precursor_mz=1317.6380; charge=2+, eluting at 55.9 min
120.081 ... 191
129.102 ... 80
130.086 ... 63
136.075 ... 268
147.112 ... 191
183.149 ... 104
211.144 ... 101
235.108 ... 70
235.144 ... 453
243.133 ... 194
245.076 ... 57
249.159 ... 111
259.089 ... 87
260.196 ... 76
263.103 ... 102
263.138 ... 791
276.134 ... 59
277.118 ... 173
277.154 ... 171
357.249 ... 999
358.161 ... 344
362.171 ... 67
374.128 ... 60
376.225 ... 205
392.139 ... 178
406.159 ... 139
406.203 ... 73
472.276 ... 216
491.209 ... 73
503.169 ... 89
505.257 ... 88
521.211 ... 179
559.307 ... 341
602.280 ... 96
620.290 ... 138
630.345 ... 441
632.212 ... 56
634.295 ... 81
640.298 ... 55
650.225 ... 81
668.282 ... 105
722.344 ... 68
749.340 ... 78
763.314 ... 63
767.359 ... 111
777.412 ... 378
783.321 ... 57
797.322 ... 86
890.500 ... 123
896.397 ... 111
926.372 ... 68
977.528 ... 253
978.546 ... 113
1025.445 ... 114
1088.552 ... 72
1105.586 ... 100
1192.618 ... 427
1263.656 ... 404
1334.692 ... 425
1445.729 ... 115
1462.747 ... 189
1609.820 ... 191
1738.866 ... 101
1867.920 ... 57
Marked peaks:
- 147.112: y1
- 260.196: y2
- 357.249: y3
- 472.276: y4
- 559.307: y5
- 630.345: y6
- 777.412: y7
- 890.500: y8
- 977.528: y9
- 1105.586: y10
- 1192.618: y11
- 1263.656: y12
- 1334.692: y13
- 1462.747: y14
- 1609.820: y15
- 1738.866: y16
- 263.138: b2
- 376.225: b3
- 620.290: b5
- 767.359: b6
- 896.397: b7
- 1025.445: b8
- 129.102: y1-18
- 130.086: y1-17
- 1088.552: y10-17
- 1445.729: y14-17
- 602.280: b5-18
- 235.144: a2
- 183.149: PL-28 internal
- 211.144: PL internal
- 235.108: DF-28 internal
- 243.133: LE internal
- 245.076: ED internal
- 249.159: YL-28 internal
- 263.103: DF internal
- 276.134: FQ internal
- 277.118: FE internal
- 277.154: YL internal
- 358.161: LED internal
- 406.159: FEE internal
- 120.081: imm F
- 136.075: imm Y
Assignment: VYLEDFEEFQAASQSLFASDPLK (99%)
Monoisotopic mass: 2633.2537 Da
Precursor mass error: +2.9 ppm
Explained intensity: 83%
Bonds covered: 20 of 22
Measured neutral mass: 2633.261 Da
Residues the ladder does not order: V1-Y2, E4-D5

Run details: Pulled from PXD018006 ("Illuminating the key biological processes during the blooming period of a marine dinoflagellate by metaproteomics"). Taxon: Prorocentrum donghaiense. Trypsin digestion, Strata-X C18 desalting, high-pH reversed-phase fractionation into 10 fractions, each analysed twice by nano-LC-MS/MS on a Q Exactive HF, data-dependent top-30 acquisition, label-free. Recorded for this sample: material: cells (field phytoplankton); setting: coastal sea, dinoflagellate bloom area; extract: tryptic peptides, high-pH reversed-phase fraction. The proteins were cleaved with trypsin. For these measurements the instrument was Q Exactive HF and fragmentation was done by HCD.